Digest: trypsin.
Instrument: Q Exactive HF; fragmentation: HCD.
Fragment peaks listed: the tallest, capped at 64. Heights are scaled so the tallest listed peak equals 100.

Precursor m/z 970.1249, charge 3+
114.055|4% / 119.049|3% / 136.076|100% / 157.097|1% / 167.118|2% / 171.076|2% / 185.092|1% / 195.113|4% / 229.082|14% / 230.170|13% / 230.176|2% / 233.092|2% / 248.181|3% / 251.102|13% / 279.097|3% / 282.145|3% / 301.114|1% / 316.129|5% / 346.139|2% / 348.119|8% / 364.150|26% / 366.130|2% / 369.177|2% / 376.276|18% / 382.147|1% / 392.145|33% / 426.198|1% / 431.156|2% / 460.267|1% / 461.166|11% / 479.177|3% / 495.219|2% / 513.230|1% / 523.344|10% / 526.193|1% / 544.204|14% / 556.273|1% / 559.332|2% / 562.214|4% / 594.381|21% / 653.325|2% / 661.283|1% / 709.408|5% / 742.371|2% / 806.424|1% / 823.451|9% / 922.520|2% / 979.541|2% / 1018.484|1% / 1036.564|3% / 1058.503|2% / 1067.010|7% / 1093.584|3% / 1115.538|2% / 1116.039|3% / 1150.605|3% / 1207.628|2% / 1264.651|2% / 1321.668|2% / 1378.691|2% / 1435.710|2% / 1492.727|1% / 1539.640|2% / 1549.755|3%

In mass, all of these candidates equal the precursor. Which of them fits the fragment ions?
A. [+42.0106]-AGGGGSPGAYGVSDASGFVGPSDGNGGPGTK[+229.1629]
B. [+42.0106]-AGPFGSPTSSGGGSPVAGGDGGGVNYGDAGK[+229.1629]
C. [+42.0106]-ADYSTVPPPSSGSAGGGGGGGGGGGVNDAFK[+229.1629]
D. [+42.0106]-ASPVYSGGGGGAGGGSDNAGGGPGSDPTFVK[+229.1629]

C - [+42.0106]-ADYSTVPPPSSGSAGGGGGGGGGGGVNDAFK[+229.1629].

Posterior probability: 0.99
What each peak is:
114.06: b1
136.08: immonium Y
157.10: internal GV
167.12: internal PP-28
185.09: internal PS
195.11: internal PP
229.08: b2
230.17: whole tag
233.09: internal YS-18
251.10: internal YS
279.10: internal DY
282.15: internal PPS
301.11: internal NDA
348.12: internal DYS-18
364.15: a3
366.13: internal DYS
369.18: internal PPSS
376.28: y1
392.15: b3
426.20: internal PPSSG
461.17: b4-18
479.18: b4
513.23: internal PPSSGS
523.34: y2
562.21: b5-18
594.38: y3
661.28: b6-18
709.41: y4
806.42: y5-17
823.45: y5
922.52: y6
979.54: y7
1018.48: y23(2+)
1036.56: y8
1058.50: y24-17(2+)
1067.01: y24(2+)
1093.58: y9
1115.54: y25(2+)
1116.04: y25(2+) 13C
1150.61: y10
1207.63: y11
1264.65: y12
1321.67: y13
1378.69: y14
1435.71: y15
1492.73: y16
1549.76: y17